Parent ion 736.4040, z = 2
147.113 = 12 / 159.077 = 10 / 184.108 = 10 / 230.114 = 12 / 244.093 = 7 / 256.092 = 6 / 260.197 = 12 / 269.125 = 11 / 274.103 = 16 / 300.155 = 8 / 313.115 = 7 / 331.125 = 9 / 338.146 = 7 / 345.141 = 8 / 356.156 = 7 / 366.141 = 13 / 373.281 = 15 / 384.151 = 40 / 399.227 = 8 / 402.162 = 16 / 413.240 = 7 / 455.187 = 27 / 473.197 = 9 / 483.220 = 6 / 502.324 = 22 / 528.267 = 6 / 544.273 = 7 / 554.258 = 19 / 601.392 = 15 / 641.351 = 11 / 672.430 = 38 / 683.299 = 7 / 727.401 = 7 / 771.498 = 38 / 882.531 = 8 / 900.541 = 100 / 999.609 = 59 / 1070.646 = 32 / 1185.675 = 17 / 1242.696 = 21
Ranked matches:
1. QDVTELNVAELLK [probable, 95%]
PTMs: none
Calculated monoisotopic mass: 1470.7930 Da
Precursor error: +0.3 ppm
Explained intensity: 18%
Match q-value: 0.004
Neutral mass: 1470.793 Da
Cleavage: one end was not made by the enzyme
Stretches of unproven order: Q1-D2, V3-N7, V8-A9
Fragment annotation:
147.113 = 12 (y1) / 159.077 = 10 (unassigned) / 184.108 = 10 (unassigned) / 230.114 = 12 (unassigned) / 244.093 = 7 (b2) / 256.092 = 6 (unassigned) / 260.197 = 12 (y2) / 269.125 = 11 (unassigned) / 274.103 = 16 (unassigned) / 300.155 = 8 (unassigned) / 313.115 = 7 (unassigned) / 331.125 = 9 (unassigned) / 338.146 = 7 (unassigned) / 345.141 = 8 (unassigned) / 356.156 = 7 (unassigned) / 366.141 = 13 (unassigned) / 373.281 = 15 (y3) / 384.151 = 40 (unassigned) / 399.227 = 8 (unassigned) / 402.162 = 16 (unassigned) / 413.240 = 7 (unassigned) / 455.187 = 27 (unassigned) / 473.197 = 9 (unassigned) / 483.220 = 6 (unassigned) / 502.324 = 22 (y4) / 528.267 = 6 (unassigned) / 544.273 = 7 (unassigned) / 554.258 = 19 (unassigned) / 601.392 = 15 (unassigned) / 641.351 = 11 (unassigned) / 672.430 = 38 (y6) / 683.299 = 7 (unassigned) / 727.401 = 7 (p-18^2+) / 771.498 = 38 (unassigned) / 882.531 = 8 (y8-17) / 900.541 = 100 (unassigned) / 999.609 = 59 (unassigned) / 1070.646 = 32 (unassigned) / 1185.675 = 17 (unassigned) / 1242.696 = 21 (unassigned)

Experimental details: Sample origin: Periplaneta americana. Digestion of the proteins employed trypsin. Fragmentation was carried out by HCD, with Q Exactive as the instrument.